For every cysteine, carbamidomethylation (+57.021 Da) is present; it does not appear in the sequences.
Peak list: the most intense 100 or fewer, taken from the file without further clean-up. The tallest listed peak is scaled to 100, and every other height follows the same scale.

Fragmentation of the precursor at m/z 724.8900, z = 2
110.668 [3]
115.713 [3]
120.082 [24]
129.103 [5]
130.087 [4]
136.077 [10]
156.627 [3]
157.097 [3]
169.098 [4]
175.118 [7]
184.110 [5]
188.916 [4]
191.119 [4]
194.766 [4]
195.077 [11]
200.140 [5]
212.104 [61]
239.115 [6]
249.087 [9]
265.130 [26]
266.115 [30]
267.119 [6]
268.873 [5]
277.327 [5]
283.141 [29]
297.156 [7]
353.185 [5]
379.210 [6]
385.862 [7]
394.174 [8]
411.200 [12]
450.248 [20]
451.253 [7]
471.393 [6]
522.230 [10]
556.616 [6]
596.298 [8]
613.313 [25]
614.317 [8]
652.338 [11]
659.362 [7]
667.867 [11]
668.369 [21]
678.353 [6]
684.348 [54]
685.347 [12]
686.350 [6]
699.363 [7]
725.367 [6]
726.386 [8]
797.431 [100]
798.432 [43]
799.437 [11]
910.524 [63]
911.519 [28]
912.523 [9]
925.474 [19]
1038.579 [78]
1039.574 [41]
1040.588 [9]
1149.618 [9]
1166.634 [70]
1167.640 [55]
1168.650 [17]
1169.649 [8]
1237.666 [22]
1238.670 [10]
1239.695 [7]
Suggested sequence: NPAQQILAYAGFR
P(correct): 99%
Close rivals: none found
Theoretical neutral mass: 1447.7572 Da
Precursor error: +5.7 ppm
Share of listed intensity explained: 81%
Bond coverage: 11 of 12
From protein: Transmembrane protein 255B (TMEM255B, Q8WV15)
Protein positions: 242-254
Species: Homo sapiens
Residues the ladder does not order: G11-F12
Ion assignments:
- 120.082: imm F
- 136.077: imm Y
- 169.098: int. PA
- 175.118: y1
- 184.110: a2
- 195.077: b2-17
- 212.104: b2
- 265.130: b3-18
- 266.115: b3-17
- 267.119: b3-17+i
- 283.141: b3
- 297.156: int. PAQ
- 379.210: y3
- 394.174: b4-17
- 411.200: b4
- 450.248: y4
- 451.253: y4+i
- 522.230: b5-17
- 613.313: y5
- 614.317: y5+i
- 652.338: b6
- 667.867: y12^2
- 684.348: y6
- 685.347: y6+i
- 686.350: y6+2i
- 797.431: y7
- 798.432: y7+i
- 799.437: y7+2i
- 910.524: y8
- 1038.579: y9
- 1039.574: y9+i
- 1149.618: y10-17
- 1166.634: y10
- 1167.640: y10+i
- 1168.650: y10+2i
- 1169.649: y10+3i
- 1237.666: y11
- 1238.670: y11+i

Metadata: Source species: Homo sapiens. Fragmentation = HCD.